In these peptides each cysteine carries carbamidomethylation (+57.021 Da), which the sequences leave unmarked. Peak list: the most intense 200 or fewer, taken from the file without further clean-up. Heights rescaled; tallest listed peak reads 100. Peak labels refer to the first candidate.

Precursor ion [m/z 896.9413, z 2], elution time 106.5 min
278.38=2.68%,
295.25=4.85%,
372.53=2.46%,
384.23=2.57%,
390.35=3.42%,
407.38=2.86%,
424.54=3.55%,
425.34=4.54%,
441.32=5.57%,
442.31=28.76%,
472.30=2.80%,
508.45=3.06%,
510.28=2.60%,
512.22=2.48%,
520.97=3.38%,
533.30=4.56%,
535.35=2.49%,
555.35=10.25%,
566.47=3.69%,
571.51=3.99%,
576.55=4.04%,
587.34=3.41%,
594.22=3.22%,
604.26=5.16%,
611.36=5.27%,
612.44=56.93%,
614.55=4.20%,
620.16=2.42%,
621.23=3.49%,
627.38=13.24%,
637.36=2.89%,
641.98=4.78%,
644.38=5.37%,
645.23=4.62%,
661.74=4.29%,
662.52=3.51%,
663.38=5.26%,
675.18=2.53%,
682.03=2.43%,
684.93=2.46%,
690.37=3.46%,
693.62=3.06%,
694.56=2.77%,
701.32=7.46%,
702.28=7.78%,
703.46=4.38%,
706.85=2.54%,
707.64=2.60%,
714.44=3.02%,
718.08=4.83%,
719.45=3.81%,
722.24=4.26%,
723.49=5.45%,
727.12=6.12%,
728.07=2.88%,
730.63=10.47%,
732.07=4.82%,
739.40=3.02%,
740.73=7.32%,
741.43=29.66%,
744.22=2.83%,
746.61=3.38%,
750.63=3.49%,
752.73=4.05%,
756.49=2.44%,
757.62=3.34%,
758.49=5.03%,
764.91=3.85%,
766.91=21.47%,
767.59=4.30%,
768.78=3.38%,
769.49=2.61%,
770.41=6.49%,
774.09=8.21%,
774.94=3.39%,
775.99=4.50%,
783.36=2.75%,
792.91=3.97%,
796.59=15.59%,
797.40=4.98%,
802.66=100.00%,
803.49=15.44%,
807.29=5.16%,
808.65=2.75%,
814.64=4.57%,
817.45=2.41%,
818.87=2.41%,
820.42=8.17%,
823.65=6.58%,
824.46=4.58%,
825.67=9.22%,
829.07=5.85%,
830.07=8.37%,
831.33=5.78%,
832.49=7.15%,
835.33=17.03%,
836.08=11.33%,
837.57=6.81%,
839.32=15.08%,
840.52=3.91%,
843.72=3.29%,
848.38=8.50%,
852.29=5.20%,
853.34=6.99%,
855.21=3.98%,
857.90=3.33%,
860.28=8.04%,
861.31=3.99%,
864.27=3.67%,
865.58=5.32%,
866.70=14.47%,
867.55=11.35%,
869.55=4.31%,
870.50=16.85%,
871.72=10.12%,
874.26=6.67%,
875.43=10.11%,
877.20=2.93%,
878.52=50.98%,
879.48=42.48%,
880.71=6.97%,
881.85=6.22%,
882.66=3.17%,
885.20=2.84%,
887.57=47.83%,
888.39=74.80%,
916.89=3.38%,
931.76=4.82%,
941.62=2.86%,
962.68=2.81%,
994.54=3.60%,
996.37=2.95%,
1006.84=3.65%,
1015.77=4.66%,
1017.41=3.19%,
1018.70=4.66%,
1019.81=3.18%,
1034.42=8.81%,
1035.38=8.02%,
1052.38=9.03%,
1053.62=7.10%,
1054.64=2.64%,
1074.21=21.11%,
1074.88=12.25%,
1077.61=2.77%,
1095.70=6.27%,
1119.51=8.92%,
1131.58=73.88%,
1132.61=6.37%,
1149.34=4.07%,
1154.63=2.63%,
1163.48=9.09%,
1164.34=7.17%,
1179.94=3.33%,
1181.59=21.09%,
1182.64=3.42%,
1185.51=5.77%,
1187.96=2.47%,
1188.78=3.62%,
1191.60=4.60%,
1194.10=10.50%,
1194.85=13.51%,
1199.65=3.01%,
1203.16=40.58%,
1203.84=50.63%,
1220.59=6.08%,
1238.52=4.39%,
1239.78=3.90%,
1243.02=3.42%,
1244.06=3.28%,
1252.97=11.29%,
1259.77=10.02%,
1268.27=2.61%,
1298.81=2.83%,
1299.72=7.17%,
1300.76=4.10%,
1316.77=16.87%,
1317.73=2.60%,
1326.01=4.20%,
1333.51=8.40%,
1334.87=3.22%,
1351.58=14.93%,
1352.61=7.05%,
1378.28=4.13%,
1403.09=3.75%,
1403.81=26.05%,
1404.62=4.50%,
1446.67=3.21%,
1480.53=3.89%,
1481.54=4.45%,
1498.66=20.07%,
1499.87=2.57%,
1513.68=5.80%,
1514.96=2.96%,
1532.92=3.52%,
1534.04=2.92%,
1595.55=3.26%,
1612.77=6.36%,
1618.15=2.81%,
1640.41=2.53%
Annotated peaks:
| m/z | ion |
|---|---|
| 295.25 | y2 +NR[+6.0201] |
| 442.31 | y3 +F |
| 555.35 | y4 +L |
| 612.44 | y5 +G |
| 741.43 | y6 +E |
| 1131.58 | y9 +GWF |
| 1259.77 | y10 +Q |
| 1316.77 | y11 +G |
| 1403.81 | y12 +S |
| 766.91 | y13 2+ +E |
| 390.35 | b3 +LFE |
| 719.45 | b7 |
| 1052.38 | b9 +WF |
| 1181.59 | b10 +E |
| 1238.52 | b11 +G |
| 1351.58 | b12 +L |
| 1498.66 | b13 +F |
| 1612.77 | b14 +N |
| 870.50 | y7-H2O |
| 644.38 | b6-H2O |
| 701.32 | b7-H2O |
| 1034.42 | b9-H2O |
| 1163.48 | b10-H2O |
| 1220.59 | b11-H2O |
| 1333.51 | b12-H2O |
| 1132.61 | y9 13C |
| 1164.34 | b10-H2O 13C |
| 1182.64 | b10 13C |
| 1317.73 | y11 13C |
| 1352.61 | b12 13C |
| 1404.62 | y12 13C |
Candidate: LFESGQGWFEGLFNR[+6.0201]
Conf.: 99%
Calculated monoisotopic mass: 1791.8676 Da
Error: +0.3 ppm
Explained intensity: 27%
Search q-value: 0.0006
Order not fixed by the main ion series: L1-F2, W8-F9

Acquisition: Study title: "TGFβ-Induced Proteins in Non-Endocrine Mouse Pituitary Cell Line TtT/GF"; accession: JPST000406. Species sampled: Mus musculus. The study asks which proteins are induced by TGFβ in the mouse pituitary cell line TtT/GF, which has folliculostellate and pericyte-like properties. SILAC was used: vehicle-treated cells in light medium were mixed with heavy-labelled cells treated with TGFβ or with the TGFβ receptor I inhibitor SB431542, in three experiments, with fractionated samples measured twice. Experimental condition: strain: TtT/GF; material: cultured cells; silac mix: vehicle (light) and TGFβ (heavy); fraction: fraction 4. Proteolysis: trypsin. MS/MS acquired on LTQ Orbitrap. Fragment tolerance: 0.5 m/z.